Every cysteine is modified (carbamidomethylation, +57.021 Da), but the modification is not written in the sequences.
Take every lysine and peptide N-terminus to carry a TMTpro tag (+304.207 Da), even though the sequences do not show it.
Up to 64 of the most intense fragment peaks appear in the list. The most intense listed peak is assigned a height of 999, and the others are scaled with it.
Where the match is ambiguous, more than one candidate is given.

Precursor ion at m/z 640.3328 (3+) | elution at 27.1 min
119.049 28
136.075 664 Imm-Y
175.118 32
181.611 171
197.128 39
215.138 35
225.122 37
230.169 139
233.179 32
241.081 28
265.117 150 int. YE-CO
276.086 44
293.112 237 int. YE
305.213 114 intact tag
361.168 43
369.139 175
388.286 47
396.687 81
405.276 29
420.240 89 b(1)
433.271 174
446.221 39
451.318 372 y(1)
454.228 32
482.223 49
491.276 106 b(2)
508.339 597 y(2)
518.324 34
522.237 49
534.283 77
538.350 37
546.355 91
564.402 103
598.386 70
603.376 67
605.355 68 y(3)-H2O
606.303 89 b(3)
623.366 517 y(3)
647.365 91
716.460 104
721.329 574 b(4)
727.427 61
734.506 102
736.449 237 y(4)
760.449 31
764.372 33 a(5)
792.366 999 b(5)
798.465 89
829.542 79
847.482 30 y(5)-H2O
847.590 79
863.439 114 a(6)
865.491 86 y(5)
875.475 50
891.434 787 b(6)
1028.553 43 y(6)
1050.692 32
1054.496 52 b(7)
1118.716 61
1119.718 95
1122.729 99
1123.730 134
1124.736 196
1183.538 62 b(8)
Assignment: DADDAVYELDGK, probability 99%
Elemental formula: C71[13C]14H133N15[15N]4O30; Calculated monoisotopic mass: 1917.9817 Da; Matched intensity: 66%; Backbone bonds with an ion: 11 of 11; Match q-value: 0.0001; Observed mass: 1917.977 Da; Order not shown by the fragments: none

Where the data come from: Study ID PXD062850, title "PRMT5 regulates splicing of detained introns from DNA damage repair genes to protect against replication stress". Species: Homo sapiens. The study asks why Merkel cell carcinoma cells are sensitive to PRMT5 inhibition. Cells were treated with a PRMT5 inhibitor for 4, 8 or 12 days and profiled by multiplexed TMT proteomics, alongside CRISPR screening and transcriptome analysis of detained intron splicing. The sample: material: Merkel cell carcinoma cells. The proteins were cleaved with trypsin. Spectra were recorded on Orbitrap Eclipse using HCD fragmentation.